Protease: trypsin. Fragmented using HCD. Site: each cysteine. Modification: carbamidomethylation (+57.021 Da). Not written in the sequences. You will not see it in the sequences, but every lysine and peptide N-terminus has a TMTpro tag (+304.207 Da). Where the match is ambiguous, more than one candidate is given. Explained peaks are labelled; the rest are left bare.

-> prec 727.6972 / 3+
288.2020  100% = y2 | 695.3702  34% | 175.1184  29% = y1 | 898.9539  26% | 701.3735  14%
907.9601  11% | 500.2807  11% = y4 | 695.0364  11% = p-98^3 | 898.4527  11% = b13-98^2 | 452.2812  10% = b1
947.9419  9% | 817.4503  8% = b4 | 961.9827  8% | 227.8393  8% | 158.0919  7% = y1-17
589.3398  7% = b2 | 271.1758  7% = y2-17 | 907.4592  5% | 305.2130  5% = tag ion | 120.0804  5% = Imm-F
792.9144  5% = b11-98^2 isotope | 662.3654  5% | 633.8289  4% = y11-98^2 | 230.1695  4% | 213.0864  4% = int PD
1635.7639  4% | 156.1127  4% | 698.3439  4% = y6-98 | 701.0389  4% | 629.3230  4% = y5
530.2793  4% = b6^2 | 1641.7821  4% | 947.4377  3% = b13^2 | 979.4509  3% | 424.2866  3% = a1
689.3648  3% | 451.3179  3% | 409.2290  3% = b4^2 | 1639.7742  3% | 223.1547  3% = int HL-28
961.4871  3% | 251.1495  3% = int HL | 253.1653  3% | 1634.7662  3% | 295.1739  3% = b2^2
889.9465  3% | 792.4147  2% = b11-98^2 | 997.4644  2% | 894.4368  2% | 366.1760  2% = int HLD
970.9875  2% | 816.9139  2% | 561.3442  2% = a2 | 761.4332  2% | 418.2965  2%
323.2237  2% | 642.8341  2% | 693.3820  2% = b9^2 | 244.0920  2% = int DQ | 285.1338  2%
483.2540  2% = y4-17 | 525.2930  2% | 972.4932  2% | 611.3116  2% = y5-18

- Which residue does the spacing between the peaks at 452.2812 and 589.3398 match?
  Spacing 137.0586 -> histidine (H), residue mass 137.0589.

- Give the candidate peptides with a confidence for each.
  FHLDQNIGRS(ph)EPDLR
Confidence: 0.99

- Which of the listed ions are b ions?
  b1, b2, b4, b6, b9 and b13.

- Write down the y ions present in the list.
  y1, y2, y4 and y5.

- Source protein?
  Protein WWC2 (WWC2, Q6AWC2), residues 253 to 267.